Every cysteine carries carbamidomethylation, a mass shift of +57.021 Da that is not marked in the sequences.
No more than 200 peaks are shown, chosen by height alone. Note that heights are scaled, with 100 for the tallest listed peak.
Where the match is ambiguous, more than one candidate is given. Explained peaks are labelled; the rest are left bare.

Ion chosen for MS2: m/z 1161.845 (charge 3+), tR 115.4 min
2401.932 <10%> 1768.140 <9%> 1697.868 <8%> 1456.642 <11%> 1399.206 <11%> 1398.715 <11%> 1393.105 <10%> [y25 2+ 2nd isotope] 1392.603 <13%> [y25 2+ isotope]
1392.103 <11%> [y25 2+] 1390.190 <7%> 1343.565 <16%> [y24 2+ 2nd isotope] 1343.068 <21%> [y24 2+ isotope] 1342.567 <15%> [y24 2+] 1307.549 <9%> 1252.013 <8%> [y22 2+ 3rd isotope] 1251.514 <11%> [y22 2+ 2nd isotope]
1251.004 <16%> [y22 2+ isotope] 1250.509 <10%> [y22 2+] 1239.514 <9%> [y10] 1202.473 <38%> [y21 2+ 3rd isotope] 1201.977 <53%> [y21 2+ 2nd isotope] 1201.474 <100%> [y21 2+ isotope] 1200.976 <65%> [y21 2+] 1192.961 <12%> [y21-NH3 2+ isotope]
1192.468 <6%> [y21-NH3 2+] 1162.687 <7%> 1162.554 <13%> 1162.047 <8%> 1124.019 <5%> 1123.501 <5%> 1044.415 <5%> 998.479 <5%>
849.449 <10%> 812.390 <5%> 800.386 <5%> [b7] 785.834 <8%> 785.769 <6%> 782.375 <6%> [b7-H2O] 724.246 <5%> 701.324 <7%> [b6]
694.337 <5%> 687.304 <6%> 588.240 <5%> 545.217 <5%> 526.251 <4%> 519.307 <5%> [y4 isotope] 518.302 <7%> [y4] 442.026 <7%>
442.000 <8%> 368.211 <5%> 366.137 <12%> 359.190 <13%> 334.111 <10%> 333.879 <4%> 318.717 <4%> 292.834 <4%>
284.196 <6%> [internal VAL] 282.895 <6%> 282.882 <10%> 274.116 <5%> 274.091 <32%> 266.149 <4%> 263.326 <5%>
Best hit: LGESWQVALVPGCSSACQGAWCQACSDSQRK
Match confidence: tentative

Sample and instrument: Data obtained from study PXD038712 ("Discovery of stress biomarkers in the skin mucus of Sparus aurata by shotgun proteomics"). The sample was prepared from Sparus aurata. The sample: material: skin mucus; treatment: hypoxia. Proteolysis: trypsin. Tandem mass spectra were obtained on Q Exactive.